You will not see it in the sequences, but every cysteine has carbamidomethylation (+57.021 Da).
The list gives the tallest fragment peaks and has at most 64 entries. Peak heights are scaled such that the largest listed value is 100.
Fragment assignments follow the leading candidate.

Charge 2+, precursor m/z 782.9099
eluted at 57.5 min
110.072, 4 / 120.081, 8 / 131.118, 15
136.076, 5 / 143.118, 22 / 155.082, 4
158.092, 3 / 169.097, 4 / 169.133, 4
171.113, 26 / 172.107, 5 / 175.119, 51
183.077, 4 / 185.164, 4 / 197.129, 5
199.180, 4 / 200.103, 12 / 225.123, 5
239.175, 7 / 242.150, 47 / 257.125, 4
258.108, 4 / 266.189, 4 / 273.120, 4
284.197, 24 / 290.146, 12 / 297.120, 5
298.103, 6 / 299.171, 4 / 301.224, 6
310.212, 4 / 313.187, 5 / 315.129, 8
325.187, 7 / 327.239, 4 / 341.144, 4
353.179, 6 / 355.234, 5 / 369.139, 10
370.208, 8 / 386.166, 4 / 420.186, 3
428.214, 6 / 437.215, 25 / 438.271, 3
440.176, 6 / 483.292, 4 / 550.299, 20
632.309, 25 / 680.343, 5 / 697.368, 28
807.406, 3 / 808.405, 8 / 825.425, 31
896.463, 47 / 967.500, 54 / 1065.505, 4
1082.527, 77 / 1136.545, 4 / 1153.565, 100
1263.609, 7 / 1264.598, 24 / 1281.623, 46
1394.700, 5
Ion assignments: 175.119 y_1 +R, 290.146 y_2 +D, 437.215 y_3 +F, 550.299 y_4 +L, 697.368 y_5 +F, 825.425 y_6 +Q, 896.463 y_7 +A, 967.500 y_8 +A, 1082.527 y_9 +D, 1153.565 y_10 +A, 1281.623 y_11 +Q, 1394.700 y_12 +I, 171.113 b_2 +GL, 284.197 b_3 +I, 483.292 b_5 +QA, 158.092 y_1-17, 273.120 y_2-17, 420.186 y_3-17, 680.343 y_5-17, 808.405 y_6-17, 1065.505 y_9-17, 1136.545 y_10-17, 1263.609 y_11-18, 1264.598 y_11-17, 632.309 y_11-18^2, 266.189 b_3-18, 143.118 a_2, 172.107 internal QA-28, 200.103 internal QA, 242.150 internal IQ, 258.108 internal ADA, 313.187 internal IQA, 315.129 internal QAD, 355.234 internal LIQ, 386.166 internal QADA, 428.214 internal IQAD, 120.081 imm. F
Putative peptide: GLIQADAAQFLFDR - 99%
Mods: none
Calculated monoisotopic mass: 1563.8045 Da
Mass error: +0.5 ppm
From protein: Aminoglycoside phosphotransferase (FRAAL4065, Q0RIG2)
Position in protein: 189-202

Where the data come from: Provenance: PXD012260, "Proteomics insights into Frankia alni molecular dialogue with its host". Organism: Frankia alni ACN14a. The protease used was trypsin. Source instrument: Q Exactive.